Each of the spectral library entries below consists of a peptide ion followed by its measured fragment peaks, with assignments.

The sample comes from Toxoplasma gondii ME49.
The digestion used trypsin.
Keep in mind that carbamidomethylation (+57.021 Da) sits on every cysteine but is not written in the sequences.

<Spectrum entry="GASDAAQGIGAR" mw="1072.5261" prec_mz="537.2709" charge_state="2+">
<Mz>972.449 945.476 899.450 859.344 858.444 828.421 816.392 812.498 773.398 743.417 725.381 693.319 683.456 682.673 672.379 658.279 655.353 637.342 617.297 613.913 611.321 605.240 602.337 601.342 599.287 597.020 584.793 584.314 583.331 570.373 554.342 545.259 533.462 530.285 528.287 528.133 527.772 519.268 519.135 515.253 514.300 510.357 509.249 507.308 506.287 505.293 504.915 504.213 496.290 492.736 488.274 486.201 480.272 476.781 476.218 475.062 473.284 473.247 473.200 457.288 452.217 450.260 448.271 440.214 416.261 412.219 402.163 400.267 391.128 384.152 380.206 374.169 366.140 363.133 356.156 345.141 339.167 334.108 331.125 328.163 327.131 313.114 312.155 303.178 278.158 274.103 272.172 262.086 260.197 256.093 246.156 216.098 203.067 200.103 198.088 187.144 175.119 175.072 171.076 147.113</Mz>
<i>463 2336 692 704 2170 484 548 2229 526 4053 690 580 3027 531 7031 500 575 471 1448 592 479 627 952 5938 620 502 460 1410 544 8721 585 532 539 472 6240 603 904 3042 460 701 623 869 906 491 473 10000 620 2251 1908 521 570 1174 668 1199 818 481 5420 743 734 7651 486 525 1169 2007 1188 565 1379 1139 2959 988 571 465 753 661 753 1001 518 591 1216 878 870 1431 551 2988 1136 1066 3452 932 726 506 1345 959 784 626 552 1252 1818 591 498 1309</i>
<ion>"" "y10+" "" "" "y9+" "" "" "" "" "y8+" "" "" "" "" "y7+" "b8+" "y7-NH3+" "" "" "" "" "" "" "y6+" "" "" "" "y6-NH3+" "" "" "" "" "" "" "" "" "" "" "" "" "" "" "" "" "" "" "" "" "" "" "" "" "" "" "" "" "y5+" "" "b6+" "" "" "" "" "" "y4+" "" "b5+" "" "" "b5-H2O+" "" "a5+" "" "" "" "int. ASDA" "" "" "b4+" "int. AAQG" "" "b4-H2O+" "" "y3+" "" "int. ASD" "" "" "" "int. ASD-H2O" "y2+" "b3+" "" "" "b3-H2O+" "" "y1+" "" "" ""</ion>
</Spectrum>
Certainty: 0.99

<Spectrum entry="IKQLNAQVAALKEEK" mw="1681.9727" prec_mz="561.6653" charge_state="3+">
<Mz>1037.604 1009.432 938.405 895.499 887.520 876.428 796.468 788.452 785.453 782.377 776.388 770.380 721.409 718.403 717.409 713.402 712.389 704.390 697.356 683.384 668.348 663.751 657.375 651.352 650.319 646.367 642.402 629.299 600.833 576.297 557.273 555.996 555.649 554.298 553.233 552.774 547.000 543.771 542.750 541.170 533.640 533.290 529.675 526.217 525.723 523.970 520.609 519.018 517.787 515.627 512.542 510.859 507.600 504.720 503.459 500.356 498.518 498.043 496.178 489.708 488.556 484.664 483.379 482.946 482.144 475.229 474.260 472.667 471.664 466.219 465.649 463.428 455.169 446.155 445.672 444.262 439.743 413.846 405.200 401.864 398.746 394.735 392.690 383.208 381.167 370.255 359.203 343.219 326.176 276.155 242.177 228.134 219.144 200.108 197.137 194.624 185.128 175.119 157.114 147.111</Mz>
<i>1414 3453 2215 1692 5302 2162 2014 8784 3233 1851 1976 1631 10000 1453 6353 2203 7232 2476 1694 1519 3017 1976 4066 1360 3383 4227 1779 3422 1653 1769 1779 2617 4986 1801 1548 6264 1655 4763 1368 2103 1362 1968 1877 1405 3408 6377 1475 3377 1980 2000 1954 2232 2754 2012 1356 1377 1724 1398 2122 1507 2201 2098 1728 2279 1849 1770 1597 2311 1705 2103 1775 2938 1508 1713 1765 1566 2438 1447 2897 1393 3504 2850 2114 1799 1611 2454 1415 2754 1968 3134 5323 1656 1698 1345 2127 1536 2344 1480 2105 2455</i>
<ion>"b10+" "" "" "" "y8+" "" "b7+" "y7+" "y14++" "" "" "" "y13++" "" "y6+" "" "y13-H2O++" "" "" "" "" "" "y12++" "" "" "y5+" "" "" "y11++" "" "" "p-NH3+++" "" "" "" "" "" "" "" "" "" "y4+" "" "" "" "y14+++" "" "" "" "" "" "" "" "" "" "" "" "" "" "" "" "" "" "" "" "" "" "" "" "" "" "" "" "" "" "y8++" "" "" "y3+" "" "" "y7++" "" "" "" "" "" "" "" "y2+" "" "" "" "" "" "" "" "" "" "y1+"</ion>
</Spectrum>
Certainty: 0.99

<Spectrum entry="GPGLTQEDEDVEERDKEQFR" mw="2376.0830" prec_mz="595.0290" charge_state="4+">
<Mz>1042.432 1026.960 976.444 967.930 912.406 903.902 903.405 847.885 798.363 790.371 781.366 742.011 741.676 736.021 735.665 726.353 725.849 718.241 717.886 717.327 707.379 706.314 684.975 679.313 678.963 673.639 668.335 667.293 664.882 661.624 658.918 658.316 651.959 651.291 650.354 645.951 645.619 645.295 639.630 631.016 619.303 618.812 608.940 603.257 602.602 591.194 590.735 586.722 586.320 584.074 583.515 582.085 581.308 580.924 580.620 580.295 579.320 577.255 576.458 572.205 566.258 565.926 565.584 563.166 555.288 554.769 554.275 552.278 545.215 538.215 537.256 536.301 527.589 521.248 519.291 518.231 508.358 485.280 484.221 474.194 473.223 450.246 445.893 426.235 408.224 398.236 359.161 325.187 297.191 280.162 272.160 245.077 240.126 230.113 213.097 212.104 195.093 175.115 171.111 155.080</Mz>
<i>1120 2499 1046 1053 10000 2072 939 5942 1304 3909 941 1688 966 1534 1122 4944 4438 764 838 1087 657 597 3496 2056 783 1083 4473 1006 667 701 771 704 839 591 624 3921 2708 1559 791 1807 3723 5093 924 991 948 1692 2422 1229 3193 992 637 748 1660 4277 598 610 1089 1109 1707 996 1136 736 1351 814 936 1088 4023 858 814 591 735 1038 826 1013 939 618 684 592 891 715 584 753 1892 1118 927 643 757 2462 5439 626 784 1083 679 2576 1017 4163 854 820 961 3501</i>
<ion>"b10+" "y16++" "y15++" "y15-NH3++" "y14++" "" "y14-H2O++" "y13++" "b8+" "y12++" "y12-H2O++" "y18+++ 13C" "y18+++" "" "" "y11++ 13C" "y11++" "" "" "" "y5+" "" "y16+++" "" "" "" "y10++" "" "" "" "" "" "" "y15+++" "" "" "" "" "" "" "" "" "" "" "" "" "" "" "" "" "" "" "" "" "" "" "" "" "" "" "" "" "" "" "" "" "y8++" "" "" "" "" "" "" "" "" "" "" "" "" "" "" "y3+" "y10+++" "b5+" "b5-H2O+" "" "" "b4+" "a4+" "" "int. GLT" "int. ED" "" "int. TQ" "" "b3+" "" "" "int. GL" "b2+"</ion>
</Spectrum>
Certainty: 0.98

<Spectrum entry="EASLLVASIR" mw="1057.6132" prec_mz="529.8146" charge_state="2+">
<Mz>858.540 846.480 845.488 814.444 774.438 771.501 766.397 748.430 737.391 729.361 728.369 719.829 693.397 680.350 673.319 658.420 648.246 642.280 611.299 604.333 602.293 595.346 574.326 573.887 556.287 545.340 532.676 525.718 521.302 520.766 513.133 512.261 511.779 510.749 502.795 496.748 496.277 493.790 492.701 491.867 489.273 488.781 486.205 484.825 483.814 474.816 473.309 470.784 469.827 469.200 468.356 468.008 465.796 461.252 460.788 457.759 456.775 456.227 455.378 447.726 447.217 446.274 444.862 442.872 433.925 429.217 423.753 423.247 421.786 408.274 407.267 401.225 385.250 383.198 378.147 375.234 365.182 355.198 337.187 314.190 294.151 288.137 270.109 261.150 254.151 252.106 251.148 242.136 227.155 213.152 201.099 199.152 186.132 185.151 183.077 175.117 173.110 159.096 155.086 147.108</Mz>
<i>4316 1628 643 626 889 2983 610 1078 613 1105 965 801 620 691 1284 7363 761 767 598 718 681 768 656 615 639 10000 640 798 630 1674 612 779 2350 751 727 762 1170 2766 759 790 600 743 622 771 1406 898 683 731 646 604 1361 640 901 630 648 619 701 806 1357 722 670 6333 613 606 698 759 6650 1226 611 1184 714 1046 614 3098 1071 1127 812 1503 916 827 780 1780 1559 602 738 679 681 1115 724 942 2798 1142 869 1506 835 2000 2939 867 1056 959</i>
<ion>"y8+" "" "" "" "" "y7+" "" "" "" "" "" "" "" "" "" "y6+" "" "" "" "" "" "b6-H2O+" "" "" "" "y5+" "" "" "p-NH3++" "" "" "" "" "" "" "" "b5-H2O+" "" "" "" "" "" "" "" "" "" "" "" "" "" "" "" "" "" "" "" "y9-NH3++" "" "" "" "" "y4+" "" "" "" "" "" "" "" "" "" "" "" "b4-H2O+" "" "y3+" "" "" "" "" "" "" "b3-H2O+" "" "" "" "" "" "" "" "" "" "" "" "b2-H2O+" "y1+" "" "" "" ""</ion>
</Spectrum>
Certainty: 0.99

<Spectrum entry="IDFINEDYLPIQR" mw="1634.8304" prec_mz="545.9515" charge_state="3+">
<Mz>1147.573 1010.447 993.422 992.435 897.363 894.355 886.478 880.334 852.339 847.383 829.442 803.441 791.448 789.460 770.905 765.308 750.290 748.388 734.302 710.310 703.402 699.260 693.804 685.671 627.698 626.397 620.667 619.273 606.773 604.348 603.314 585.308 579.253 561.714 552.052 539.870 536.762 535.435 528.232 527.769 524.705 522.900 521.756 517.123 513.314 509.735 509.290 507.203 506.220 505.753 504.247 500.469 499.792 496.288 494.228 490.229 489.269 488.727 482.724 482.380 481.762 478.550 473.145 472.862 472.597 468.695 463.137 461.946 461.275 456.250 453.765 450.640 449.471 447.493 444.275 443.248 432.065 427.224 417.711 417.180 416.261 406.186 388.080 384.865 376.186 339.202 313.702 303.177 261.160 257.160 251.121 248.647 233.164 229.118 228.134 211.144 201.123 183.149 175.119 159.091</Mz>
<i>165 336 382 322 522 142 139 205 158 1132 157 162 305 248 192 149 174 151 438 166 151 402 150 164 191 858 215 651 175 182 141 264 367 195 169 163 1276 259 208 510 142 150 339 153 10000 190 169 146 403 151 145 140 156 432 141 140 285 142 187 246 158 249 167 285 263 176 182 166 255 141 146 144 155 213 147 187 279 163 163 197 736 167 157 155 537 177 390 443 307 1942 170 227 200 364 430 224 234 267 689 247</i>
<ion>"y9+" "b8+" "b8-NH3+" "b8-H2O+" "" "" "y7-H2O+" "" "" "b7+" "" "" "" "y6+" "" "" "" "" "" "" "" "" "" "" "" "y5+" "" "" "" "" "b5+" "b5-H2O+" "" "" "" "" "" "" "" "" "" "" "" "" "y4+" "" "" "" "" "" "int. FINE" "" "" "y4-NH3+" "" "int. DFIN" "b4+" "" "" "" "" "" "" "" "" "" "" "" "a4+" "" "" "" "" "" "" "" "" "" "" "" "y3+" "" "" "" "b3+" "int. PIQ" "y5++" "y2+" "int. FI" "y4++" "" "y4-NH3++" "int. FI-CO" "b2+" "int. IN" "int. LP" "a2+" "int. LP-CO" "y1+" ""</ion>
</Spectrum>
Certainty: 0.99